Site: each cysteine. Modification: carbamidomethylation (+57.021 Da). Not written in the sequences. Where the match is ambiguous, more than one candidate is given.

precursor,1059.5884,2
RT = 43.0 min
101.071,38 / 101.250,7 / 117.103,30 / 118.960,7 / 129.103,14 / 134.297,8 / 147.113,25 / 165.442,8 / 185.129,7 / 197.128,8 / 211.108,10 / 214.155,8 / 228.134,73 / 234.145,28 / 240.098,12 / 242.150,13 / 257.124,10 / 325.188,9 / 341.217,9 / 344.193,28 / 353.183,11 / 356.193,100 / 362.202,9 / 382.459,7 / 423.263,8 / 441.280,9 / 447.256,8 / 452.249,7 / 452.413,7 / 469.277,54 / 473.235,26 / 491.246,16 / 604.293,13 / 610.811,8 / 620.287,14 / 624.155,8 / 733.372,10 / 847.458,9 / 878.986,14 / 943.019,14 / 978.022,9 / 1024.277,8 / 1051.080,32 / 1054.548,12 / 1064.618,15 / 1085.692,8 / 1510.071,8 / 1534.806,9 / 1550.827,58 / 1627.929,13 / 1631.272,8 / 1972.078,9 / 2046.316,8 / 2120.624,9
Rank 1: VQQLVPKRDHALLEEQSK
Reliability: 99%
Molecular formula: C92H156N28O29 | Precursor error: +1.4 ppm | Matched intensity: 76% | Residues whose order the peaks leave open: V1-Q2, P6-D9, H10-L12
Peak labels:
y1 147.11
y2 234.15
y3 362.20
y4 491.25
y5 620.29
y6 733.37
y9 1054.55
y13 1550.83
b2 228.13
b3 356.19
b4 469.28
b9 1064.62
b14 1627.93
b15^2 878.99
b16^2 943.02
b17 1972.08
y1-18 129.10
y3-18 344.19
y4-18 473.24
b2-17 211.11
b4-17 452.25
b17-17^2 978.02
a4 441.28
precursor-17^2 1051.08
int(AL) 185.13
int(VP) 197.13
int(QL-28) 214.16
int(QL) 242.15
int(QQ) 257.12
int(QLV) 341.22
Q immonium 101.07

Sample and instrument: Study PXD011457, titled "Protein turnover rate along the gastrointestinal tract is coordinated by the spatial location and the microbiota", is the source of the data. Sample organism: Mus musculus. Recorded for this sample: fraction: SAX fraction pH 11. Protease used: trypsin. Fragmentation was carried out by HCD.